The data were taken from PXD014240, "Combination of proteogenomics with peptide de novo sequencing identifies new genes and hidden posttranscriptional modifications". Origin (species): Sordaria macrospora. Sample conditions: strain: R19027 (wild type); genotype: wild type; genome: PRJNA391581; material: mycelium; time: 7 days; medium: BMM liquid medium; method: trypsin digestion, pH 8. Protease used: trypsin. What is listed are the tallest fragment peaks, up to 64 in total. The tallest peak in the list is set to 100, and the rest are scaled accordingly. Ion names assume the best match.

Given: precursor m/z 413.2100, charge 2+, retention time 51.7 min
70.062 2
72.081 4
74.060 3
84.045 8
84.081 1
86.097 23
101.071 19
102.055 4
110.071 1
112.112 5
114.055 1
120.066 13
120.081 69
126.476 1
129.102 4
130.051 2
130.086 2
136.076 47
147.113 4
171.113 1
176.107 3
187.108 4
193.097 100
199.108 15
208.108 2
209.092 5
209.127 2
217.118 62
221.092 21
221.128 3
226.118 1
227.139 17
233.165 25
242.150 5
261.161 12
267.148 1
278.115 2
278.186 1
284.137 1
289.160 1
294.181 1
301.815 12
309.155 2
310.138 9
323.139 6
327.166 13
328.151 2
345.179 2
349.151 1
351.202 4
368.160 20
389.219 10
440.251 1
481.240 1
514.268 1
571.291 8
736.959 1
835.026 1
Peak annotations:
74.060 → immonium T
84.045 → immonium Q-NH3
86.097 → immonium L/I
101.071 → immonium Q
102.055 → y1-H2O
120.066 → y1
120.081 → immonium F
136.076 → immonium Y
193.097 → a2
199.108 → y2-H2O
217.118 → y2
221.092 → b2
226.118 → QP internal
233.165 → FI-CO internal
242.150 → IQ internal
261.161 → FI internal
327.166 → y3-H2O
328.151 → y3-NH3
345.179 → y3
368.160 → b3
389.219 → FIQ internal
440.251 → y4-H2O
481.240 → b4
Ranked matches:
1. GYFIQPT, fairly confident
Elemental formula: C40H56N8O11
Error: -1.7 ppm
Share of listed intensity explained: 80%
Bond coverage: 5 of 6
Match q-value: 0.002
Protein match: Aldehyde dehydrogenase (SMACR_08869, A0A8S8ZEQ2)
Cleavage: one end was not made by the enzyme